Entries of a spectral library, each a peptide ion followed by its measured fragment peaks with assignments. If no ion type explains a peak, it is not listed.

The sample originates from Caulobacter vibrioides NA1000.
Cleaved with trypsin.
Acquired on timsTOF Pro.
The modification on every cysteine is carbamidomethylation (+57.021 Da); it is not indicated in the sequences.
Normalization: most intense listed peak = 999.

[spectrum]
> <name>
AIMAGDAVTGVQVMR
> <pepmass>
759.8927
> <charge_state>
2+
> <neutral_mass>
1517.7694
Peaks
#1 306.159;72 = y2+
#2 315.130;28 = internal-AGDA
#3 316.166;172 = b3+
#4 375.135;145 = internal-MAGD
#5 386.205;45 = internal-TGVQ
#6 387.204;132 = b4+
#7 405.226;147 = y3+
#8 533.286;273 = y4+
#9 541.243;66 = b6-H2O+
#10 559.253;106 = b6+
#11 602.320;44 = y12++
#12 612.277;37 = b7-H2O+
#13 630.292;220 = b7+
#14 632.354;107 = y5+
#15 659.326;70 = y13-NH3++
#16 689.375;470 = y6+
#17 715.357;29 = y14-H2O++
#18 729.358;227 = b8+
#19 790.425;999 = y7+
#20 889.492;337 = y8+
#21 960.525;247 = y9+
#22 986.492;39 = b11+
#23 1075.558;84 = y10+
#24 1132.579;439 = y11+
#25 1203.619;339 = y12+
#26 1334.659;369 = y13+
#27 1518.775;136 = precursor+
Probability correct: 99%

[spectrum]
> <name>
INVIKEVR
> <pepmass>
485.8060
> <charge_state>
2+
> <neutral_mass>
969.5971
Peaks
#1 214.120;33 = internal-NV
#2 228.134;90 = b2+
#3 274.185;175 = y2+
#4 299.206;23 = a3+
#5 327.201;211 = b3+
#6 385.219;30 = y3-H2O+
#7 386.204;14 = y3-NH3+
#8 403.230;209 = y3+
#9 412.291;46 = a4+
#10 420.753;41 = y7-NH3++
#11 440.290;28 = b4+
#12 470.299;23 = internal-VIKE
#13 476.795;18 = precursor-H2O++
#14 531.324;646 = y4+
#15 644.410;999 = y5+
#16 697.423;74 = b6+
#17 726.443;24 = y6-NH3+
#18 743.478;626 = y6+
#19 840.496;103 = y7-NH3+
#20 857.519;942 = y7+
#21 970.603;992 = precursor+
Probability correct: 99%

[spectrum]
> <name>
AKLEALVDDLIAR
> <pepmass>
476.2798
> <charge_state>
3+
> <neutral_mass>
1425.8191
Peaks
#1 215.101;41 = internal-VD
#2 229.127;36 = y2-NH3+
#3 243.134;39 = internal-LE
#4 246.154;79 = y2+
#5 295.214;43 = b3-H2O+
#6 314.172;82 = internal-LEA
#7 330.128;59 = internal-VDD
#8 342.202;37 = internal-DLI
#9 342.219;60 = y3-NH3+
#10 344.145;151 = internal-DDL
#11 359.242;313 = y3+
#12 399.224;71 = internal-ALVD
#13 425.237;43 = b4-NH3+
#14 427.254;45 = internal-LEAL
#15 442.266;177 = b4+
#16 472.323;260 = y4+
#17 495.294;37 = b5-H2O+
#18 513.307;190 = b5+
#19 587.353;410 = y5+
#20 598.389;54 = a6+
#21 626.387;479 = b6+
#22 684.360;93 = y6-H2O+
#23 702.378;999 = y6+
#24 725.452;48 = b7+
#25 801.433;59 = y7+
#26 840.485;80 = b8+
#27 955.507;295 = b9+
Probability correct: 99%

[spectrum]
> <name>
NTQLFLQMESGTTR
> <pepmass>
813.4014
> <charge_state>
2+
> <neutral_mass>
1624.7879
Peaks
#1 326.146;74 = b3-H2O+
#2 344.156;211 = b3+
#3 434.232;282 = y4+
#4 439.223;101 = b4-H2O+
#5 457.240;832 = b4+
#6 490.265;53 = internal-TQLF
#7 521.271;135 = y5+
#8 587.285;251 = b5-NH3+
#9 604.307;466 = b5+
#10 650.309;670 = y6+
#11 689.397;124 = a6+
#12 717.399;128 = b6+
#13 781.351;886 = y7+
#14 804.895;258 = precursor-NH3++
#15 845.458;293 = b7+
#16 891.393;103 = y8-H2O+
#17 909.404;884 = y8+
#18 976.493;191 = b8+
#19 1022.490;999 = y9+
#20 1169.561;859 = y10+
#21 1282.644;268 = y11+
#22 1410.710;381 = y12+
#23 1625.790;916 = precursor+
Probability correct: 99%